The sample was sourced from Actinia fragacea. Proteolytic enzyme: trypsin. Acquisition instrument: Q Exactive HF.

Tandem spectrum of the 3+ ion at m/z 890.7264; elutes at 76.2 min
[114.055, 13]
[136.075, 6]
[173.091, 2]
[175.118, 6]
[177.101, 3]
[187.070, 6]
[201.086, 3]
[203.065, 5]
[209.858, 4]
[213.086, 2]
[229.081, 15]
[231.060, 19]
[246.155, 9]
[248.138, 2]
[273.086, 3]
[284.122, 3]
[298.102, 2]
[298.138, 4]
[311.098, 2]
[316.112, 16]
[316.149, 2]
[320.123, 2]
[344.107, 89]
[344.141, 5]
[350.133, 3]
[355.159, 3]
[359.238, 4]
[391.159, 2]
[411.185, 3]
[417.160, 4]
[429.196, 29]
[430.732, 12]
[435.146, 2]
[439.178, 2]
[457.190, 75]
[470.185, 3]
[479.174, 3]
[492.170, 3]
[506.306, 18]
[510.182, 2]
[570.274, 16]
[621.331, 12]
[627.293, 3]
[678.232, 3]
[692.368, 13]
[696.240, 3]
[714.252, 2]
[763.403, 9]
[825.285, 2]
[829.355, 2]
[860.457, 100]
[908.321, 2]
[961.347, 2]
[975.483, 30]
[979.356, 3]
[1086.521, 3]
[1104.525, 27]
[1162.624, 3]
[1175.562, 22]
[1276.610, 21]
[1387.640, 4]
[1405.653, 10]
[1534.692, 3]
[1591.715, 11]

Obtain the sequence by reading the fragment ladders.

Precursor record: m/z 890.7264 | charge 3+ | neutral mass 2669.157 Da.

y series | from C-terminus | start H2O + H+ (19.018):
y1 175.118: +156.100 = R
y2 246.155: +71.037 = A
y3 359.238: +113.083 = L/I
y4 506.306: +147.068 = F
y5 621.331: +115.025 = D
y6 692.368: +71.037 = A
y7 763.403: +71.035 = A
y8 860.457: +97.054 = P
y9 975.483: +115.026 = D
y10 1104.525: +129.042 = E
y11 1175.562: +71.037 = A
y12 1276.610: +101.048 = T
y13 1405.653: +129.043 = E
y14 1534.692: +129.039 = E
y15 1591.715: +57.023 = G
Remaining mass between the last y ion and MH+: 1078.45 = a gap of unknown composition

b series, N-terminal residue first, counted from a proton (1.007):
b1 114.055: +113.048 = A with the terminal +42.01
b2 229.081: +115.026 = D
b3 344.107: +115.026 = D
b4 457.190: +113.083 = L/I
b5 570.274: +113.084 = L/I
b6 627.293: +57.019 = G
b8 829.355: +202.062 = perhaps A + M, or D + S (order unknown)

Given the precursor mass, the b ion at 829.355 and the y ion at 1591.715 break bonds that are 250.10 apart: perhaps S + Y (order unknown)

From these steps alone: [+42.0106]-ADDLLG[gap 202.062][gap 250.10]GEETAEDPAADFLAR. Each L may be isoleucine.

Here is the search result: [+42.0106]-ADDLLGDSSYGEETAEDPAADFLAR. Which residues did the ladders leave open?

The gap of 202.062 is DS, calculated 202.059.
The gap of 250.10 is SY, calculated 250.095.
Peptide mass: 2669.162 Da (calculated).

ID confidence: very strong
Fragment assignments:
114.06 → b1
136.08 → immonium Y
173.09 → internal TA
175.12 → y1
187.07 → internal GE
201.09 → a2
203.07 → internal DS
213.09 → internal DP
229.08 → b2
231.06 → internal DD
246.16 → y2
284.12 → internal DPA
316.11 → a3
344.11 → b3
344.14 → internal DDL
350.13 → internal YGE
355.16 → internal DPAA
359.24 → y3
417.16 → internal GEET
429.20 → a4
430.73 → y8²⁺
439.18 → b4-H2O
457.19 → b4
479.17 → internal YGEE
506.31 → y4
570.27 → b5
621.33 → y5
627.29 → b6
692.37 → y6
763.40 → y7
829.36 → b8
860.46 → y8
975.48 → y9
1086.52 → y10-H2O
1104.53 → y10
1175.56 → y11
1276.61 → y12
1387.64 → y13-H2O
1405.65 → y13
1534.69 → y14
1591.72 → y15